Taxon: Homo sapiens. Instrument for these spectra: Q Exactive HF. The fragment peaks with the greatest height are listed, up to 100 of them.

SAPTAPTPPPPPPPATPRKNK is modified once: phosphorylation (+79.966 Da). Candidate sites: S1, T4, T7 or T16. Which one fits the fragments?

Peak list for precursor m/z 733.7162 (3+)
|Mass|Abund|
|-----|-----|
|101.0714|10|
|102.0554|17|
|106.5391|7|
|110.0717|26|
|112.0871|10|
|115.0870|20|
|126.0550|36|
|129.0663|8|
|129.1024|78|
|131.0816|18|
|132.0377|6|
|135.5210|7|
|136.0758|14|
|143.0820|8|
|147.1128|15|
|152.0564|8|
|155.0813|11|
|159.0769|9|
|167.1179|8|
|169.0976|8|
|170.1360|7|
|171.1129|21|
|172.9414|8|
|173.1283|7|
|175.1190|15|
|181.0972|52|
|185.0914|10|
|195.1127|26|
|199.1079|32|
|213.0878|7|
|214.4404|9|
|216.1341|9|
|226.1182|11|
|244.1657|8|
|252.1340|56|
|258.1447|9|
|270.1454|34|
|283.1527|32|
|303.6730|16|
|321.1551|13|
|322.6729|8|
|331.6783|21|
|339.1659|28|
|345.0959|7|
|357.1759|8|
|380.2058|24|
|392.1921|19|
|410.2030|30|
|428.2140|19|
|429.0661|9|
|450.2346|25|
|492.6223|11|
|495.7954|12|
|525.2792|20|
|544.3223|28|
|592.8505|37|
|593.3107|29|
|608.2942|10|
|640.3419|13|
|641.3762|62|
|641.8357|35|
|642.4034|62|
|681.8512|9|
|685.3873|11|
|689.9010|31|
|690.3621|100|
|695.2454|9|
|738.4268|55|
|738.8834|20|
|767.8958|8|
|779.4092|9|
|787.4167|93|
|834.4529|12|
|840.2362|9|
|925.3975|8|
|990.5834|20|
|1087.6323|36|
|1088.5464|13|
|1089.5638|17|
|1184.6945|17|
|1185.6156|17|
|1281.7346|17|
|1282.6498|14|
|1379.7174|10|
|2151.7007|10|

With the modification at T16, the peptide reads SAPTAPTPPPPPPPAT[Phospho]PRKNK. The assignment to T16 agrees with y11(2+) at 641.8357, y12(2+) at 690.3621 and y14(2+) at 787.4167, while the assignment to T7 does not. With the modification on T16 there is a fit to y11(2+) at 641.8357, y12(2+) at 690.3621 and y14(2+) at 787.4167; with it on T4 there is not. The fragment evidence, y11(2+) at 641.8357, y12(2+) at 690.3621 and y14(2+) at 787.4167, agrees with T16 but not with S1.

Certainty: confident, 99%
Explained peaks: 112.0871 imm(R-NH3); 129.1024 y1-H2O; 131.0816 y2(2+); 147.1128 y1; 159.0769 b2; 167.1179 internal PP-CO; 169.0976 internal AP; 171.1129 internal PT-CO; 181.0972 internal PT-H2O; 195.1127 internal PP; 199.1079 internal PT; 252.1340 internal APT-H2O; 270.1454 internal APT; 339.1659 b4-H2O; 357.1759 b4; 410.2030 b5-H2O; 428.2140 b5; 495.7954 y9-H3PO4(2+); 544.3223 y10-H3PO4(2+); 592.8505 y11-H3PO4(2+); 593.3107 y10(2+); 641.3762 y12-H3PO4(2+); 641.8357 y11(2+); 642.4034 y5; 681.8512 y12-NH3(2+); 689.9010 y13-H3PO4(2+); 690.3621 y12(2+); 738.4268 y14-H3PO4(2+); 738.8834 y13(2+); 787.4167 y14(2+); 990.5834 y9-H3PO4; 1087.6323 y10-H3PO4; 1184.6945 y11-H3PO4; 1185.6156 y10; 1281.7346 y12-H3PO4; 1379.7174 y12